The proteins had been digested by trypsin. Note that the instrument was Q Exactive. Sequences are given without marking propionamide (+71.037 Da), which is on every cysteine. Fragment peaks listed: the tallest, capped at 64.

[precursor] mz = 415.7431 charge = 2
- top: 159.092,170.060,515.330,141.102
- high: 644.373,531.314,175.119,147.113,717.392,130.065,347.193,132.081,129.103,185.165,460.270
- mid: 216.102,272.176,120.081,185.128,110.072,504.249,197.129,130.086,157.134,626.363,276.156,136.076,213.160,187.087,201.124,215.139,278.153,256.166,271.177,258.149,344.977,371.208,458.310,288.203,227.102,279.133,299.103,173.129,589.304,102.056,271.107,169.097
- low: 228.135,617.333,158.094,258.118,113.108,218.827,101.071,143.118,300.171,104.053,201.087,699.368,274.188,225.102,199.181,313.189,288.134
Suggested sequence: IWALAEK, probability 0.99
Modified residues: none
Molecular formula: C40H63N9O10
Mass error: +2.2 ppm
Intensity explained: 29%
Bonds covered: 6 of 6
Stretches of unproven order: none
Matched peaks:
ion	m/z
E immonium	102.056
y1-H2O	129.103
y1-NH3	130.086
y1	147.113
W immonium	159.092
ALA internal	256.166
a2	272.176
y2	276.156
b2	300.171
y3	347.193
b3	371.208
y5	531.314
y6	717.392